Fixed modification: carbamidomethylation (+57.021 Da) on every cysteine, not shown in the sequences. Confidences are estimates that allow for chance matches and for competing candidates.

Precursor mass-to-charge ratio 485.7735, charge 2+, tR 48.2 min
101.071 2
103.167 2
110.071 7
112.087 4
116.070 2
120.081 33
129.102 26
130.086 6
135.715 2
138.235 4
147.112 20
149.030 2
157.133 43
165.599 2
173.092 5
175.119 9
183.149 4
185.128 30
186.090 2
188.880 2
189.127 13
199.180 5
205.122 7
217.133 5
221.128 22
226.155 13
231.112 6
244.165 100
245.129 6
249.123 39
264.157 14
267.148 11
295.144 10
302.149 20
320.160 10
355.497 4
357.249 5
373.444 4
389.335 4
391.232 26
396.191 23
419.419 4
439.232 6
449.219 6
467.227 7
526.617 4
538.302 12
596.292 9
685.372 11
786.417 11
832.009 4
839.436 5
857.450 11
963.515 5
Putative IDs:
1) IATFFFPK: high
Error: +0.1 ppm
Intensity explained: 79%
Bond coverage: 7 of 7
Measured neutral mass: 969.532 Da
Order not shown by the fragments: none
Labelled peaks: {"120.08": "imm. F", "129.10": "y1-H2O", "130.09": "y1-NH3", "147.11": "y1", "157.13": "a2", "173.09": "internal-AT", "185.13": "b2", "217.13": "internal-FP-CO", "221.13": "internal-TF-CO", "226.16": "y2-H2O", "231.11": "internal-TF-H2O", "244.17": "y2", "245.13": "internal-FP", "249.12": "internal-TF", "267.15": "internal-FF-CO", "295.14": "internal-FF", "302.15": "internal-ATF-H2O", "320.16": "internal-ATF", "391.23": "y3", "396.19": "internal-TFF", "467.23": "internal-ATFF", "538.30": "y4", "685.37": "y5", "786.42": "y6", "839.44": "y7-H2O", "857.45": "y7"}

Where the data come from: Experimental condition: run type: standard. Fragmentation type: HCD. Sample: chemically synthesised peptides.